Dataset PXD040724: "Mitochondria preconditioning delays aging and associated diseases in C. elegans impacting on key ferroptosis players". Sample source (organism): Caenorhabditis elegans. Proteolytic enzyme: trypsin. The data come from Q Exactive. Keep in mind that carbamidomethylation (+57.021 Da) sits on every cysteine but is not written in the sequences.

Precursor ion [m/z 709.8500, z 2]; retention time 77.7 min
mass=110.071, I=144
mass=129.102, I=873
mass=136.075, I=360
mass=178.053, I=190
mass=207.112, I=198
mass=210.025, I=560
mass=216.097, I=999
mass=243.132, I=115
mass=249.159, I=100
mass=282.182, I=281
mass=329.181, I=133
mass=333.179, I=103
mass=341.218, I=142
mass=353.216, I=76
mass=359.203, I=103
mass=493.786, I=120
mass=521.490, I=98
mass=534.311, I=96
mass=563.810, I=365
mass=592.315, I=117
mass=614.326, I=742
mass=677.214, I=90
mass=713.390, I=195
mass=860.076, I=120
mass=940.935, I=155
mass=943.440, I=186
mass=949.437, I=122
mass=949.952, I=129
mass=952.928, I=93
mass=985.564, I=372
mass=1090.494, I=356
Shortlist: {"SQIFDDVPASPSR": "99%"}
Formula: C61H95N17O22
Calculated mass: 1417.6838 Da
Error: +1.2 ppm
Backbone bonds with an ion: 6 of 12
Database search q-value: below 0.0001
Source protein: Uncharacterized protein T19C3.3 (T19C3.3, Q10009)
Species: Caenorhabditis elegans
Observed mass: 1417.685 Da
Order not shown by the fragments: S1-Q2, P8-S10, P11-R13
Labelled peaks: b2+ (216.10), b3+ (329.18), y3+ (359.20), y6+ (614.33), y7+ (713.39), y9+ (943.44)